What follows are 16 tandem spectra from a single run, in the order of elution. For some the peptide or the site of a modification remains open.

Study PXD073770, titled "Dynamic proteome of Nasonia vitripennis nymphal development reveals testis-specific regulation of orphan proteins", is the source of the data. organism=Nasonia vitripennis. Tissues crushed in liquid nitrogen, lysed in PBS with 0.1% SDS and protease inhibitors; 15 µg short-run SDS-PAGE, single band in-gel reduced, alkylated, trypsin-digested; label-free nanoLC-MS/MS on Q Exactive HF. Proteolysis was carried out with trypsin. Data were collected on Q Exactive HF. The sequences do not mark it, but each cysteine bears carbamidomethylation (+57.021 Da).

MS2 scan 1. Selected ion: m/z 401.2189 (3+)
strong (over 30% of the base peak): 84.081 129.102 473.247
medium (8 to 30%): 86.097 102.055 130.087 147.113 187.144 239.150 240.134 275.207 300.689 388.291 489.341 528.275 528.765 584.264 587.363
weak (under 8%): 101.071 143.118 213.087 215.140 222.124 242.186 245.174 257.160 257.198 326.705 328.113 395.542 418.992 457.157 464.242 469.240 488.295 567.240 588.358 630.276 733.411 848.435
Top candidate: KQPDDETIKK (confident)
Share of listed intensity explained: 90%
Bonds covered: 8 of 9
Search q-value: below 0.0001
Measured neutral mass: 1200.635 Da
What each peak is: Imm-K-NH3 84.081; Imm-L/I 86.097; Imm-Q 101.071; Imm-E 102.055; y1-H2O 129.102; y1-NH3 130.087; y1 147.113; int TI-CO 187.144; int PD 213.087; int TI 215.140; b2-H2O 239.150; b2-NH3 240.134; int IK 242.186; y4(2+) 245.174; b2 257.160; y2-H2O 257.198; y2 275.207; y5-H2O(2+) 300.689; int PDD 328.113; y3 388.291; precursor-NH3(3+) 395.542; int PDDE 457.157; y8-H2O(2+) 464.242; b4 469.240; y8(2+) 473.247; y4 489.341; b9(2+) 528.275; y9-NH3(2+) 528.765; b5-NH3 567.240; b5 584.264; y6 733.411; y7 848.435

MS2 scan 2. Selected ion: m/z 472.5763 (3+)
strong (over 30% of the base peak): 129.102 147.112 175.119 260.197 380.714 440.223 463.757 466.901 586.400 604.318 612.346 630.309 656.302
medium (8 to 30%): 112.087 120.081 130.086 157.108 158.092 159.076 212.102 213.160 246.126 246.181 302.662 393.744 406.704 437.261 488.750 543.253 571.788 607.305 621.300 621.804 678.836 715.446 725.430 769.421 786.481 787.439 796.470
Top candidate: RGPETDRPNFAR (fairly confident)
Share of listed intensity explained: 45%
Bonds covered: 5 of 11
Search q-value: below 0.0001
Measured neutral mass: 1414.707 Da
What each peak is: Imm-R-NH3 112.087; Imm-F 120.081; y1-H2O 157.108; y1-NH3 158.092; y1 175.119; b4-NH3(2+) 212.102; y5(2+) 302.662; y6(2+) 380.714; b7(2+) 406.704; b4 440.223; precursor-NH3(3+) 466.901; y8(2+) 488.750; y5 604.318; b11(2+) 621.300; y11-NH3(2+) 621.804; y11(2+) 630.309; b6 656.302

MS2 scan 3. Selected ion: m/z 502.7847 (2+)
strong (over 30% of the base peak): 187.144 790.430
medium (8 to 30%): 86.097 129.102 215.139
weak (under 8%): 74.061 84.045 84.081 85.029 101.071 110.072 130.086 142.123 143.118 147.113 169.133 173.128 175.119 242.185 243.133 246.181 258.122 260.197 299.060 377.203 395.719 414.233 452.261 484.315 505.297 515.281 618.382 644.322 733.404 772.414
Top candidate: TIGDLKTEK (confident)
Share of listed intensity explained: 86%
Bonds covered: 7 of 8
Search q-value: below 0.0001
Measured neutral mass: 1003.555 Da
What each peak is: a1 74.061; Imm-E-H2O 84.045; Imm-K-NH3 84.081; Imm-L/I 86.097; y1-H2O 129.102; y1-NH3 130.086; y1 147.113; a2 187.144; b2 215.139; int LK 242.185; y3 377.203; y7(2+) 395.719; int GDLK 414.233; y8(2+) 452.261; y4 505.297; y5 618.382; y6 733.404; y7-H2O 772.414; y7 790.430

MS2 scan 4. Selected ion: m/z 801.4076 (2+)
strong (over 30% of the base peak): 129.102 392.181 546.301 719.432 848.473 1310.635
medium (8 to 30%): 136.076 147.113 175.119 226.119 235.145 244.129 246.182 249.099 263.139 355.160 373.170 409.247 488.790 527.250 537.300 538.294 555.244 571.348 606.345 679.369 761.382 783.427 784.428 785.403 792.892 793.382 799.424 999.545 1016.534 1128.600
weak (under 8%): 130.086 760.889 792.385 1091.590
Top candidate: DETKETVMDKIHR (fairly confident) or TEIRRCFTEYVK (doubtful)
Share of listed intensity explained: 11%
Bonds covered: 5 of 12
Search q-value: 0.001
Measured neutral mass: 1600.801 Da
What each peak is (top candidate): y1 175.119; y11(2+) 679.369; precursor-H2O(2+) 792.385; precursor-NH3(2+) 792.892; y6 799.424; y8 999.545; y9 1128.600

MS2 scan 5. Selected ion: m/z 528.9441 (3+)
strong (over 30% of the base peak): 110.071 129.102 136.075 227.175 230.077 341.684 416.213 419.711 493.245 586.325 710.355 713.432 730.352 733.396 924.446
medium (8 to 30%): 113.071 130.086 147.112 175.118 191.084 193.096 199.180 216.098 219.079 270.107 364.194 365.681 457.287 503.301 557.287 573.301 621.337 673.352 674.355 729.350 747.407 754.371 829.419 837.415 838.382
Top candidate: LRESSHQFAIPGDK (fairly confident)
Share of listed intensity explained: 37%
Bonds covered: 6 of 13
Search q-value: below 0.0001
Measured neutral mass: 1583.810 Da
What each peak is: Imm-H 110.071; y1-H2O 129.102; y1-NH3 130.086; y1 147.112; int PGD 270.107; y4 416.213; b7(2+) 419.711; b8(2+) 493.245; b5 573.301; b6 710.355; y7 747.407

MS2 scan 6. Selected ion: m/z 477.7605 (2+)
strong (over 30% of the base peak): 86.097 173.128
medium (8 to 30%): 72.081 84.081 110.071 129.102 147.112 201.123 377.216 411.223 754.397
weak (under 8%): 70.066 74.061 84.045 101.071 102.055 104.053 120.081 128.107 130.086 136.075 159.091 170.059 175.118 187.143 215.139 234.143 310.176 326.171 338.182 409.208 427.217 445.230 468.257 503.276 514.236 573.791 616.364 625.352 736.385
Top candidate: TVETITYK (confident)
Share of listed intensity explained: 79%
Bonds covered: 5 of 7
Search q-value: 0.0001
Measured neutral mass: 953.506 Da
What each peak is: Imm-V 72.081; a1 74.061; Imm-E-H2O 84.045; Imm-K-NH3 84.081; Imm-L/I 86.097; Imm-E 102.055; y1-H2O 129.102; y1-NH3 130.086; Imm-Y 136.075; y1 147.112; a2 173.128; int TI-CO 187.143; b2 201.123; int TI 215.139; y2 310.176; y3 411.223; int ETIT 445.230; y5 625.352; y6-H2O 736.385; y6 754.397

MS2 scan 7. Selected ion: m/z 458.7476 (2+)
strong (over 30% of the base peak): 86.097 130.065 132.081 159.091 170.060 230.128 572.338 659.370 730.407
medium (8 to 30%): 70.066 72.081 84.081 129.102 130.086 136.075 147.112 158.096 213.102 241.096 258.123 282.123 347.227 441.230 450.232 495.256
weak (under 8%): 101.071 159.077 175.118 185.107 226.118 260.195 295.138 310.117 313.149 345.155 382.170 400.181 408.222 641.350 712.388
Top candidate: WASPQSIK (confident)
Share of listed intensity explained: 62%
Bonds covered: 6 of 7
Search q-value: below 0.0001
Measured neutral mass: 915.481 Da
What each peak is: Imm-P 70.066; Imm-K-NH3 84.081; Imm-L/I 86.097; Imm-Q 101.071; y1-H2O 129.102; y1-NH3 130.086; y1 147.112; int AS 159.077; Imm-W 159.091; int PQ 226.118; a2 230.128; b2 258.123; y2 260.195; int SPQ-H2O 295.138; int SPQ 313.149; b3 345.155; y3 347.227; int SPQS 400.181; precursor-NH3(2+) 450.232; y5 572.338; y6 659.370; y7 730.407

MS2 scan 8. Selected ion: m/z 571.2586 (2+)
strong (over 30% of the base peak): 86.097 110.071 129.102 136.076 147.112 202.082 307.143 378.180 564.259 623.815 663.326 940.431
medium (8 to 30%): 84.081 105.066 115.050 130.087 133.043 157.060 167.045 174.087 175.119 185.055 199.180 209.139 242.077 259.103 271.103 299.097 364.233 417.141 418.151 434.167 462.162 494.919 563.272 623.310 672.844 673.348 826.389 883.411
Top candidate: SNGGYVWACK (confident)
Share of listed intensity explained: 68%
Bonds covered: 8 of 9
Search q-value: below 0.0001
Measured neutral mass: 1140.503 Da
What each peak is: Imm-K-NH3 84.081; int GG 115.050; y1-H2O 129.102; y1-NH3 130.087; Imm-C(cam) 133.043; Imm-Y 136.076; y1 147.112; a2 174.087; b2-NH3 185.055; b2 202.082; b3-NH3 242.077; b3 259.103; b4-NH3 299.097; y2 307.143; y3 378.180; int WAC 418.151; b5-NH3 462.162; y4 564.259; y5 663.326; y6 826.389; y7 883.411; y8 940.431

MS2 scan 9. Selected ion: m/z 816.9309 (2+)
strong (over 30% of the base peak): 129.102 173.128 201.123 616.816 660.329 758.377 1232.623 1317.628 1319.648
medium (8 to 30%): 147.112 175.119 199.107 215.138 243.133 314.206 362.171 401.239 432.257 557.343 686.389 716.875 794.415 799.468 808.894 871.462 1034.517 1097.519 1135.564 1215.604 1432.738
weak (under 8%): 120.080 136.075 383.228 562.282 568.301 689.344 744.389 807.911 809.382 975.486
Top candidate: TVLSPTYLPNDREK (confident)
Share of listed intensity explained: 78%
Bonds covered: 9 of 13
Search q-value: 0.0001
Measured neutral mass: 1631.847 Da
What each peak is: y1-H2O 129.102; Imm-Y 136.075; y1 147.112; a2 173.128; int PT 199.107; b2 201.123; b3 314.206; int PTY 362.171; b4-H2O 383.228; b4 401.239; y3 432.257; y10(2+) 616.816; y11(2+) 660.329; y12(2+) 716.875; b7-H2O 744.389; y6 758.377; y7 871.462; y8 1034.517; y9 1135.564; y10-NH3 1215.604; y10 1232.623; y11 1319.648; y12 1432.738

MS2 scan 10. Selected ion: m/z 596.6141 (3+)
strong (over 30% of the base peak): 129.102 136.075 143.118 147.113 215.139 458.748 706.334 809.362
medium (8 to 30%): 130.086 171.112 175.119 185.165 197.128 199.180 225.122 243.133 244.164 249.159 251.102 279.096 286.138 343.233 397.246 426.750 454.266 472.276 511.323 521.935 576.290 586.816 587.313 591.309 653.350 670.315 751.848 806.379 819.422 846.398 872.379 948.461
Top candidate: GIDYLENHCVDEPVK (confident)
Share of listed intensity explained: 59%
Bonds covered: 7 of 14
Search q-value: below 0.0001
Measured neutral mass: 1786.820 Da
What each peak is: y1-H2O 129.102; y1-NH3 130.086; Imm-Y 136.075; a2 143.118; y1 147.113; b2 171.112; int PV 197.128; int LE-CO 215.139; int LE-H2O 225.122; int LE 243.133; int DY-CO 251.102; int DY 279.096; b3 286.138; y3 343.233; y4-H2O 454.266; y4 472.276; y11(2+) 670.315; y12(2+) 751.848; y13(2+) 809.362; y7 846.398

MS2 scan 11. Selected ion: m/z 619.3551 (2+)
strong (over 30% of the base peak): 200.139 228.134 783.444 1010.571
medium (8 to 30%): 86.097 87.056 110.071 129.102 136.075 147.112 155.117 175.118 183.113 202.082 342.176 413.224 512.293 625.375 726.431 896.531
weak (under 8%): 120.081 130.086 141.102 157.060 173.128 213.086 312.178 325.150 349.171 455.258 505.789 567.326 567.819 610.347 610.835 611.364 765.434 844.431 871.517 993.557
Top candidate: NINLGTIVTHR (confident)
Share of listed intensity explained: 75%
Bonds covered: 8 of 10
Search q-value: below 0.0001
Measured neutral mass: 1236.696 Da
What each peak is: Imm-L/I 86.097; a1 87.056; Imm-H 110.071; y1 175.118; a2 200.139; b2 228.134; y2 312.178; b3-NH3 325.150; b3 342.176; y3 413.224; b4 455.258; y9(2+) 505.789; precursor-H2O(2+) 610.347; precursor-NH3(2+) 610.835; y5 625.375; y6 726.431; y7-H2O 765.434; y7 783.444; y8 896.531; y9 1010.571

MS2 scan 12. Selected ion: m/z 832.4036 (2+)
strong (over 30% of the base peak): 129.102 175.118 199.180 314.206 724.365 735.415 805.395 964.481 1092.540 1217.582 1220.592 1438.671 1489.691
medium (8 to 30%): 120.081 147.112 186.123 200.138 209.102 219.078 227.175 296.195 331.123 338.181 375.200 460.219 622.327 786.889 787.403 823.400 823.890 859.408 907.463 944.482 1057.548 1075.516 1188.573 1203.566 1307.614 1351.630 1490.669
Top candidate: SENVCLRPWAFER (fairly confident)
Share of listed intensity explained: 33%
Bonds covered: 4 of 12
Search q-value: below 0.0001
Measured neutral mass: 1662.793 Da
What each peak is: Imm-F 120.081; y1 175.118; b3 331.123; y11(2+) 724.365; y6 805.395; precursor-H2O(2+) 823.400; precursor-NH3(2+) 823.890; b7 859.408; y7-NH3 944.482; y8-NH3 1057.548; y9-NH3 1217.582; b12 1489.691
Likely interfering peptide: IISMQQGGDLGQVYR, charge 2, m/z 832.92; its peaks: b2 227.175; b3 314.206; y2 338.181; y5 622.327; y6 735.415; y8 907.463; y9 964.481; y10 1092.540; y11 1220.592; y13 1438.671

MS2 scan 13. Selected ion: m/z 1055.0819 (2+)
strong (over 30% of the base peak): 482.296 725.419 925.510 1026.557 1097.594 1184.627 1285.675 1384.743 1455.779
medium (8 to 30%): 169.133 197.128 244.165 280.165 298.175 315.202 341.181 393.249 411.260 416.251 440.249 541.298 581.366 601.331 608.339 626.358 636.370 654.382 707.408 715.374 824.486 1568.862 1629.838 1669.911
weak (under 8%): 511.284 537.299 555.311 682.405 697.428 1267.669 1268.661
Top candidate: SGVPVTLAVTSATPLNGQTAPK (confident)
Share of listed intensity explained: 89%
Bonds covered: 15 of 21
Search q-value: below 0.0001
Measured neutral mass: 2108.149 Da
What each peak is: int VP-CO 169.133; int VP 197.128; y2 244.165; y3-NH3 298.175; y3 315.202; b4 341.181; int PVTL 411.260; y4 416.251; b5 440.249; int PVTLA 482.296; b6 541.298; int PVTLAV 581.366; y6 601.331; b7-H2O 636.370; b7 654.382; a8 697.428; b8-H2O 707.408; y7 715.374; b8 725.419; b9 824.486; y9 925.510; y10 1026.557; y11 1097.594; y12 1184.627; y13-H2O 1267.669; y13 1285.675; y14 1384.743; y15 1455.779; y16 1568.862; y17 1669.911

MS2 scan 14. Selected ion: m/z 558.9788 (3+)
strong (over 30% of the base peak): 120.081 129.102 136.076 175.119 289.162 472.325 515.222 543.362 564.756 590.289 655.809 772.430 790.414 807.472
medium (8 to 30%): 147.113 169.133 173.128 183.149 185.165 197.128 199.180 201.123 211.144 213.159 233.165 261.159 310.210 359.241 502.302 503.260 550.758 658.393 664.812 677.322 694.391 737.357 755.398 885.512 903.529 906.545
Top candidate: YKEAANLLNDALAIR (confident)
Share of listed intensity explained: 35%
Bonds covered: 8 of 14
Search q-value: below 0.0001
Measured neutral mass: 1673.915 Da
What each peak is: Imm-Y 136.076; y1 175.119; y3 359.241; y4 472.325; y5 543.362; y6 658.393; b6 677.322; y7-NH3 755.398; y7 772.430; b7 790.414; y8 885.512

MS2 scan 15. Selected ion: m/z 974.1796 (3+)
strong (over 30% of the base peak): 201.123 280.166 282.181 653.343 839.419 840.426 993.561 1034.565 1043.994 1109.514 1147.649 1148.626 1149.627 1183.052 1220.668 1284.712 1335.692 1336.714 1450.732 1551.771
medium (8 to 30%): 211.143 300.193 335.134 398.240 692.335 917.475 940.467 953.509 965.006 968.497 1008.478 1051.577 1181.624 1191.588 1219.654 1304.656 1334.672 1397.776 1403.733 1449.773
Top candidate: KEDVANYMSSVVSILHLTNFLNLGQK (tentative)
Measured neutral mass: 2919.517 Da
What each peak is: y5(2+) 280.166; precursor-NH3(3+) 968.497; y9 1034.565; y10 1147.649; b21(2+) 1181.624; y11 1284.712; y12 1397.776

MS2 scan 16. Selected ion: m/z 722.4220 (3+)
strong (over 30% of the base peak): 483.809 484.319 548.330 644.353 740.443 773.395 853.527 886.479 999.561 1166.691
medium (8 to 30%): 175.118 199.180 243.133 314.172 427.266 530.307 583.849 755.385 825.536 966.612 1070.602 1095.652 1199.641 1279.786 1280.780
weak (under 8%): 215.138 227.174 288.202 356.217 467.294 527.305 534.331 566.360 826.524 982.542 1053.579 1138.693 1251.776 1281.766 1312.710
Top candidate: RPYIPLILEAILECPVLR (confident)
Share of listed intensity explained: 94%
Bonds covered: 12 of 17
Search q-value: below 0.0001
Measured neutral mass: 2164.244 Da
What each peak is: y1 175.118; int LI-CO 199.180; int LE-CO 215.138; int LI 227.174; int LE 243.133; y2 288.202; int LEA 314.172; int ILE 356.217; b7(2+) 427.266; y4-NH3 467.294; b8(2+) 483.809; y4 484.319; b4 530.307; b9(2+) 548.330; b10(2+) 583.849; y5 644.353; b6 740.443; y6-H2O 755.385; y6 773.395; a7 825.536; b7 853.527; y7 886.479; b8 966.612; y8-NH3 982.542; y8 999.561; y9-NH3 1053.579; y9 1070.602; b9 1095.652; a10 1138.693; b10 1166.691; y10 1199.641